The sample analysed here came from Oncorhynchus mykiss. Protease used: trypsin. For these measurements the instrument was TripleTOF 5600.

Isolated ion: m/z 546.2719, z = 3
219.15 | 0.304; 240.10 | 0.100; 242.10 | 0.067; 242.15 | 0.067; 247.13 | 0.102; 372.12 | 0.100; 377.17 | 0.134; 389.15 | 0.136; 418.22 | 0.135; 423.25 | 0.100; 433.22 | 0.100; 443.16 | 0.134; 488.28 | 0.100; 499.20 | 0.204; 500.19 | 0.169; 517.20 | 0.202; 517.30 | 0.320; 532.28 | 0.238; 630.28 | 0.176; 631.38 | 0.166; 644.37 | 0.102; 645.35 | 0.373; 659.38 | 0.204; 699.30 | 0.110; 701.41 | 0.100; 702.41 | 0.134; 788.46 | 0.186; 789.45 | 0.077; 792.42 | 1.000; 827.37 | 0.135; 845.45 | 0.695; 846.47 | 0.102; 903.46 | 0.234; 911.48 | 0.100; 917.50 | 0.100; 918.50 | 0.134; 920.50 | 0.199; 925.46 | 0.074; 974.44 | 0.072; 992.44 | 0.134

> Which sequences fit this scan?
QMEQISQFLNAAEK [99%]

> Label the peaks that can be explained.
- 532.28: y_5
- 645.35: y_6
- 792.42: y_7
- 920.50: y_8
- 389.15: b_3
- 517.20: b_4
- 630.28: b_5
- 992.44: b_8
- 903.46: y_8-NH3
- 242.10: b_2-H2O
- 372.12: b_3-NH3
- 499.20: b_4-H2O
- 500.19: b_4-NH3
- 827.37: b_7-H2O
- 974.44: b_8-H2O
- 242.15: int. QI

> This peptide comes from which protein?
Transgelin (A0A8C7WJY3), residues 127 to 140; the same sequence is also encoded elsewhere (other genes: 4).

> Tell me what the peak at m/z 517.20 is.
Identity of m/z 517.20: b_4 - the first 4 residues (QMEQ), charge 1+.

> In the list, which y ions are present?
y5, y6, y7 and y8.

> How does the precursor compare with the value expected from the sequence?
+0.7 ppm, based on a calculated m/z of 546.2715.